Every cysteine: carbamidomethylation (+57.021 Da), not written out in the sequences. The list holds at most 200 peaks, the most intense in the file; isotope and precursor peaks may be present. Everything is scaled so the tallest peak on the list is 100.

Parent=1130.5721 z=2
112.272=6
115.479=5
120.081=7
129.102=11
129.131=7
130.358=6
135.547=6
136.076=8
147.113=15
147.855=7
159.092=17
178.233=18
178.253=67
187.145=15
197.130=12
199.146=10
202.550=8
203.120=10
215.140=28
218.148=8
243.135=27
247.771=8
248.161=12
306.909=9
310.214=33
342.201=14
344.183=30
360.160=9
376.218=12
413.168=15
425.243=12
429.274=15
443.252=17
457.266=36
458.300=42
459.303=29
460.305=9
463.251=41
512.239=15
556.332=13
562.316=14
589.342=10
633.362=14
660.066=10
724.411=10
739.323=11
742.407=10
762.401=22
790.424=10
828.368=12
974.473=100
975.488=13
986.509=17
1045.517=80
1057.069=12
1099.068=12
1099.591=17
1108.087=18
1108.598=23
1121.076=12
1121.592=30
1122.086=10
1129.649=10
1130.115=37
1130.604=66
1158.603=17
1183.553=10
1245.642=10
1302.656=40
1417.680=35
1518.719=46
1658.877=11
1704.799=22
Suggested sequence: LTLEVWTDGSIAPDEAVSSAAK
Confidence: 0.99
Molecular formula: C99H158N24O36; Matched intensity: 55%; Cleavages seen: 17 of 21; Measured neutral mass: 2259.130 Da; Order not fixed by the main ion series: L1-T2, L3-E4, P13-D14, S19-A20
Assignments:
y1 147.113
y2 218.148
y4 376.218
y5 463.251
y6 562.316
y7 633.362
y8 762.401
y10 974.473
y11 1045.517
y12 1158.603
y13 1245.642
y14 1302.656
y15 1417.680
y16 1518.719
y17 1704.799
b2 215.140
b4 457.266
b5 556.332
b6 742.407
y1-H2O 129.102
b2-H2O 197.130
b3-H2O 310.214
b6-H2O 724.411
a2 187.145
a4 429.274
LE internal 243.135
LEV internal 342.201
TLE internal 344.183
APDE internal 413.168
TLEV internal 443.252
PDEAV internal 512.239
immonium W 159.092

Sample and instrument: Origin (species): Moorella thermoacetica ATCC 39073. The sample: strain: ATCC 39073. Proteolysis: trypsin. Spectra were recorded on Orbitrap Fusion Lumos using HCD fragmentation.